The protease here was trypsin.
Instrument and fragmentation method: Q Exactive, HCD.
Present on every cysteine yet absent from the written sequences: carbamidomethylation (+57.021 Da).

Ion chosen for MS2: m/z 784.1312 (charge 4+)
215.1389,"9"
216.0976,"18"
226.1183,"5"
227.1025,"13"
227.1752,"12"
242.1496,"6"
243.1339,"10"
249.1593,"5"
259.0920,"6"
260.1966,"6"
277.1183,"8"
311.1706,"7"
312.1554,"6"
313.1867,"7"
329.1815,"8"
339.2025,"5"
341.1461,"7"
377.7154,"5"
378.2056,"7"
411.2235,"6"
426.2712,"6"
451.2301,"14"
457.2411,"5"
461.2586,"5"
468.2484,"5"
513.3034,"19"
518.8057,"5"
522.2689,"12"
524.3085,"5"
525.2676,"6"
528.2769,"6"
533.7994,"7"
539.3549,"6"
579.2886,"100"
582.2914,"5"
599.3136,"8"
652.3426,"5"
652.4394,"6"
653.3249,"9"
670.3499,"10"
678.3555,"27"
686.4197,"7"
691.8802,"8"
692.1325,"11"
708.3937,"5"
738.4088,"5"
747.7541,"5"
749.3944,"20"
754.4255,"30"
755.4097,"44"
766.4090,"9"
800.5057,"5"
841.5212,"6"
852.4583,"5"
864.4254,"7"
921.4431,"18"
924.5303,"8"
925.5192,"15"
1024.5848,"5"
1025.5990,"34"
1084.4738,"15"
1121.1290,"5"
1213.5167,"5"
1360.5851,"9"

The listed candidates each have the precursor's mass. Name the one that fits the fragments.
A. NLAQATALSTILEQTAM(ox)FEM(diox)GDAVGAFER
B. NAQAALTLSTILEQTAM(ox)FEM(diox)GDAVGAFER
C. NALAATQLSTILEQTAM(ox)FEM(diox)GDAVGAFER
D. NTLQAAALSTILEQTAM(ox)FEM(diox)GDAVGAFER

The answer is NTLQAAALSTILEQTAM(ox)FEM(diox)GDAVGAFER, option D.

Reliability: 90%
Annotation: 215.1389 -> internal TL, 216.0976 -> b2, 226.1183 -> y3^2, 227.1752 -> internal IL, 242.1496 -> internal LQ, 243.1339 -> internal LE, 277.1183 -> internal FE, 311.1706 -> b3-H2O, 312.1554 -> b3-NH3, 313.1867 -> internal LQA, 329.1815 -> b3, 451.2301 -> y3, 457.2411 -> b4, 522.2689 -> y4, 528.2769 -> b5, 579.2886 -> y5, 582.2914 -> b6-NH3, 599.3136 -> b6, 652.3426 -> b7-H2O, 653.3249 -> b7-NH3, 670.3499 -> b7, 678.3555 -> y6, 749.3944 -> y7, 766.4090 -> b8-NH3, 852.4583 -> b9-H2O, 864.4254 -> y8, 921.4431 -> y9, 1084.4738 -> y10, 1213.5167 -> y11, 1360.5851 -> y12